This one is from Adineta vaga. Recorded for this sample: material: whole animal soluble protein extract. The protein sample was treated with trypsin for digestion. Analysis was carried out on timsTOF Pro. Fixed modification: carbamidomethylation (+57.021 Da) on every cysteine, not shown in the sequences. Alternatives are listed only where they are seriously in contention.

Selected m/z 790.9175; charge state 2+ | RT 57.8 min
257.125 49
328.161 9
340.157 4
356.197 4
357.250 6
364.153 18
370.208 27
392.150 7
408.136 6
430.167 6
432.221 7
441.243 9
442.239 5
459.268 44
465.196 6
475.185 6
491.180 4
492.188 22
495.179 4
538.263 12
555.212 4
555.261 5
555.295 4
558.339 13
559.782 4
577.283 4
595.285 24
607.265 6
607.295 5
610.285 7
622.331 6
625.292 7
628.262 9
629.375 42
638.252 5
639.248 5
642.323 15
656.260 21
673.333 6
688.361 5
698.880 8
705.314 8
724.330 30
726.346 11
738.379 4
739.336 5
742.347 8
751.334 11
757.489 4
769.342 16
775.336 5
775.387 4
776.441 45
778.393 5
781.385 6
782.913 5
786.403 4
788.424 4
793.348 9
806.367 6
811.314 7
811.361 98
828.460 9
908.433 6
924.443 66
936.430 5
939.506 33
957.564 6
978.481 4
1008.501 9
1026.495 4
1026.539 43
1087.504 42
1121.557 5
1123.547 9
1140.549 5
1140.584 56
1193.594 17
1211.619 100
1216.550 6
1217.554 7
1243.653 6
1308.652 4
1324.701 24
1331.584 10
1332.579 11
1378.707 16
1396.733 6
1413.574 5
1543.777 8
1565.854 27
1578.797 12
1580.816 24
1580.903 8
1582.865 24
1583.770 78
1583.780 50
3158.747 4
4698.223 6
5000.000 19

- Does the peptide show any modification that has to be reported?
  None to report.

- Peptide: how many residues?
  Residues: 15.

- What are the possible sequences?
  NAAIANSYFAVGINR
Confidence: 99%

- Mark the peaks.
  1211.619 (y11) | 1140.584 (y10) | 257.125 (b3) | 776.441 (y7) | 459.268 (y4) | 1026.539 (y9) | 629.375 (y6) | 939.506 (y8) | 370.208 (b4) | 1580.816 (p) | 1324.701 (y12) | 1378.707 (y13-NH3) | 642.323 (b7) | 558.339 (y5) | 538.263 (b6-NH3) | 441.243 (b5) | 1123.547 (y10-NH3) | 625.292 (b7-NH3) | 442.239 (y4-NH3) | 555.295 (b6)